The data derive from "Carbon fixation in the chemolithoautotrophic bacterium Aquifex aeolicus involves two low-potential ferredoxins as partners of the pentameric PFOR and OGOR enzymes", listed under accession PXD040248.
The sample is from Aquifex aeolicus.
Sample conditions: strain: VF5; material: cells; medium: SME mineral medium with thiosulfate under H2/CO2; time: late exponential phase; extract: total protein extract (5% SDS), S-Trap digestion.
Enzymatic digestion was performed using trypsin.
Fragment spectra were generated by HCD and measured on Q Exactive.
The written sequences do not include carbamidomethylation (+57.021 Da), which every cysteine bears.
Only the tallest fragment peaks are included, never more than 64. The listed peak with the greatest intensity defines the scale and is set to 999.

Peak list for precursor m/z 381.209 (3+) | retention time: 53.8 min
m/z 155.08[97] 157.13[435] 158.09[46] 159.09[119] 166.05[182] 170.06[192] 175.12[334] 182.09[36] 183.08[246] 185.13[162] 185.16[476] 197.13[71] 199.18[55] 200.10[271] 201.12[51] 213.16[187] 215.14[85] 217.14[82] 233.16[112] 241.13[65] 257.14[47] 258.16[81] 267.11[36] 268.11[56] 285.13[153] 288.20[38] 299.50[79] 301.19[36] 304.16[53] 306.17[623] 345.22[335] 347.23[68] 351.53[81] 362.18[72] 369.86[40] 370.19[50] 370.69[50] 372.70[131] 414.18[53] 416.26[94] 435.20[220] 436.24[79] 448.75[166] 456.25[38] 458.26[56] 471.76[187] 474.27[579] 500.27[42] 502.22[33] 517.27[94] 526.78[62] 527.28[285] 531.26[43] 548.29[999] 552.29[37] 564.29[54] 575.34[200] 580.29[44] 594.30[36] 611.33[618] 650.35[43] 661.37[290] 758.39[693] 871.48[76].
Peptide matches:
1. AQAIFHEGLR (confident)
Cleavages seen: 8 of 9; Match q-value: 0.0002; Protein match: Chaperonin GroEL (groEL, O67943); Location: 96-105; Organism: Aquifex aeolicus; Observed mass: 1140.605 Da; Cleavage: one end was not made by the enzyme; Stretches of unproven order: A1-Q2
Peak labels: 157.13 [AI-CO internal] | 158.09 [y1-NH3] | 175.12 [y1] | 182.09 [b2-H2O] | 183.08 [b2-NH3] | 185.13 [AI internal] | 200.10 [b2] | 257.14 [FH-CO internal] | 267.11 [HE internal] | 285.13 [FH internal] | 288.20 [y2] | 306.17 [y5^2+] | 345.22 [y3] | 370.69 [y6-H2O^2+] | 414.18 [FHE internal] | 436.24 [y7^2+] | 456.25 [y4-H2O] | 471.76 [y8^2+] | 474.27 [y4] | 526.78 [y9-H2O^2+] | 527.28 [y9-NH3^2+] | 594.30 [y5-NH3] | 611.33 [y5] | 758.39 [y6] | 871.48 [y7]